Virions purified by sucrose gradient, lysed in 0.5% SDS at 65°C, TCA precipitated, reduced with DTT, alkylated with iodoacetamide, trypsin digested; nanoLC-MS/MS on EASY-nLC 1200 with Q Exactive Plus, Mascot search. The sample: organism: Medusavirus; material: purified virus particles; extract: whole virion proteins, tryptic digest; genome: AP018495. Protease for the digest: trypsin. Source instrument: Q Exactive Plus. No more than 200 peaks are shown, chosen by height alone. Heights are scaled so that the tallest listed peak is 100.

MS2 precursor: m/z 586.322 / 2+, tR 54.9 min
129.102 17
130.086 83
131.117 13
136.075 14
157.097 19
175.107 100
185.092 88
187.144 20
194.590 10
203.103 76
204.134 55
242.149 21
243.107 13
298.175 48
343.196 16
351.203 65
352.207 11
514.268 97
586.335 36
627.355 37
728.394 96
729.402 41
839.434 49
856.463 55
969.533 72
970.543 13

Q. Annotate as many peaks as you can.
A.
* 204.134 = y2 +GK
* 351.203 = y3 +F
* 514.268 = y4 +Y
* 627.355 = y5 +I
* 728.394 = y6 +T
* 856.463 = y7 +Q
* 969.533 = y8 +L
* 203.103 = b2 +TT
* 129.102 = y1-H2O
* 130.086 = y1-NH3
* 839.434 = y7-NH3
* 185.092 = b2-H2O
* 298.175 = b3-H2O
* 175.107 = a2
* 242.149 = internal-LQ
* 343.196 = internal-TLQ
* 136.075 = imm. Y
* 352.207 = y3 isotope
* 729.402 = y6 isotope
* 970.543 = y8 isotope

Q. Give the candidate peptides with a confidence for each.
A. TTLQTIYFGK [99%]

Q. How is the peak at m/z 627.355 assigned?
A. The peak at m/z 627.355 is y5: the last 5 residues (IYFGK), charge 1+.

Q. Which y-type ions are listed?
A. y2, y3, y4, y5, y6, y7 and y8.